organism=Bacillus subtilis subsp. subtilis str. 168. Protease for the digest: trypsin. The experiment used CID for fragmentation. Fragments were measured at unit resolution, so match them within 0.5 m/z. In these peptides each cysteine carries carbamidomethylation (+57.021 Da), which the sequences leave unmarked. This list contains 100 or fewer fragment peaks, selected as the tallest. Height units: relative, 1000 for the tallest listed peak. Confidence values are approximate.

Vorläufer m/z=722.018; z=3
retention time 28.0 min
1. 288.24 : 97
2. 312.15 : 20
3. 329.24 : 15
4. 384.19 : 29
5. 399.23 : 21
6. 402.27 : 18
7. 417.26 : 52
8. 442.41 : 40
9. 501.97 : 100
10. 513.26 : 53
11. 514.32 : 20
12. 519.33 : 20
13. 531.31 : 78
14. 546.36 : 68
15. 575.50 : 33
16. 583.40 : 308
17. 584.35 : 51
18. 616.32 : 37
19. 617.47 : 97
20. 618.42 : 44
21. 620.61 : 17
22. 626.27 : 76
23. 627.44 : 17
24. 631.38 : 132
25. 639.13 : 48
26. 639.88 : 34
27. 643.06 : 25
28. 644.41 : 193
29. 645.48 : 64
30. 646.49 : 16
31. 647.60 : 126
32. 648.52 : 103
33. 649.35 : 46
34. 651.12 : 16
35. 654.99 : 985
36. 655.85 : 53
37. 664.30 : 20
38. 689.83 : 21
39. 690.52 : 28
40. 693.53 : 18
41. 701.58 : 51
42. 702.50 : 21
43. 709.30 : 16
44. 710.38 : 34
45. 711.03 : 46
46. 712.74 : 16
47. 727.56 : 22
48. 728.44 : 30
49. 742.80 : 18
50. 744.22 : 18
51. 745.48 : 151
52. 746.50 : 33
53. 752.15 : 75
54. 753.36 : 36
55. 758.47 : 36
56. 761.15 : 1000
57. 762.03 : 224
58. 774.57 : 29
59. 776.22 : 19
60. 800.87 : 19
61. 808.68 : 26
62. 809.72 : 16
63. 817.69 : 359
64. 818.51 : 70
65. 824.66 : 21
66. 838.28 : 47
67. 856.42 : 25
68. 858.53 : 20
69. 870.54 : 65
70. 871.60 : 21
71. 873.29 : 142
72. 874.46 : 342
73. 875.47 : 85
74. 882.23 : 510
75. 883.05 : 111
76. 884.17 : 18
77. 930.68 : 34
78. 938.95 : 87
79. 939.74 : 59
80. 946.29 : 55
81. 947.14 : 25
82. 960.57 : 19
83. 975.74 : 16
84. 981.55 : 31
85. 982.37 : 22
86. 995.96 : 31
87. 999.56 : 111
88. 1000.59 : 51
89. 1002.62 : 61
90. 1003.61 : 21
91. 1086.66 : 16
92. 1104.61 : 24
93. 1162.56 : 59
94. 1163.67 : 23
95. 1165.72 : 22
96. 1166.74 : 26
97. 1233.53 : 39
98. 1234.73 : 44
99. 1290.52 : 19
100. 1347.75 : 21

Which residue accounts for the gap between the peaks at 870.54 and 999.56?
Delta = 129.02; match: glutamate (E) (residue mass 129.04).

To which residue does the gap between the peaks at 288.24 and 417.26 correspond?
Difference 129.02, in line with glutamate (E) (residue mass 129.04).

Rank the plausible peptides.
{"SDAKEIPEEYKEQAEELR": "99%"}

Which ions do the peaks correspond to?
288.24 y2; 417.26 y3; 546.36 y4; 617.47 y5; 745.48 y6; 874.46 y7; 1002.62 y8; 1165.72 y9; 583.40 y9^2; 647.60 y10^2; 761.15 y12^2; 817.69 y13^2; 882.23 y14^2; 631.38 y15^3; 654.99 y16^3; 402.27 b4; 531.31 b5; 644.41 b6; 870.54 b8; 999.56 b9; 1162.56 b10; 710.38 b12^2; 774.57 b13^2; 938.95 b16^2; 728.44 y6-17; 513.26 b5-18; 501.97 y8^2 or y12-18^3; 873.29 y14-18^2 or y14-17^2; 514.32 b5-18+i; 618.42 y5+i; 645.48 b6+i; 746.50 y6+i; 871.60 b8+i; 875.47 y7+i; 1000.59 b9+i; 1003.61 y8+i; 1163.67 b10+i